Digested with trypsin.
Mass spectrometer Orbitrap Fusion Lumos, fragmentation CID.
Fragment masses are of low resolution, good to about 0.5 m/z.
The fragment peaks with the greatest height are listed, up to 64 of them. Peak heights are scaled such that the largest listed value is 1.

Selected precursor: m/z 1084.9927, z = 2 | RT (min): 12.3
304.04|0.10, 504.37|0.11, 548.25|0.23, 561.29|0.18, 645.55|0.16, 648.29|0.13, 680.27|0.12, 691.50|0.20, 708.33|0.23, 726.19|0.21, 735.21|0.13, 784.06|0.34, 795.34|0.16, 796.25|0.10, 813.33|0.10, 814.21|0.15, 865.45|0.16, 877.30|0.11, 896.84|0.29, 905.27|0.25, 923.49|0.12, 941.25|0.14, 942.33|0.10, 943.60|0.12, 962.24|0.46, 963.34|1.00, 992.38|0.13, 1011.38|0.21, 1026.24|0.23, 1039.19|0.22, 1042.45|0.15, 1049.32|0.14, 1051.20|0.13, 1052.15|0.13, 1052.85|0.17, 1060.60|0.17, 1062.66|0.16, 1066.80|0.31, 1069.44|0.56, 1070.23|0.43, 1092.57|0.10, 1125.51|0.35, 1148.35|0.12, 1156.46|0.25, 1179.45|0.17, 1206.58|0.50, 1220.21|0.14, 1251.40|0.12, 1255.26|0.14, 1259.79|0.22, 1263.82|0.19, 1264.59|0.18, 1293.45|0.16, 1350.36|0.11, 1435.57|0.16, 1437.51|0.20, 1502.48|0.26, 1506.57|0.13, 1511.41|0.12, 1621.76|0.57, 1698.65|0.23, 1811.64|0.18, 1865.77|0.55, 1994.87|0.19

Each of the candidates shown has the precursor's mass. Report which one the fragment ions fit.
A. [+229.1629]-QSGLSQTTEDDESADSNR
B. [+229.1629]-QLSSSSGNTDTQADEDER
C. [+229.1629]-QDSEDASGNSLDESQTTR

B
Matched b and y ions stand at 3 for A, 16 for B and 5 for C.

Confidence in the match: secure
Assignments: y2 at 304.04, y4 at 548.25, y8 at 963.34, y10 at 1179.45, b10 at 1206.58, y11 at 1293.45, b12 at 1435.57, y13 at 1437.51, y14-H2O or b13 at 1506.57, b14 at 1621.76, y16 at 1698.65, y17 at 1811.64, b16 at 1865.77, b17 at 1994.87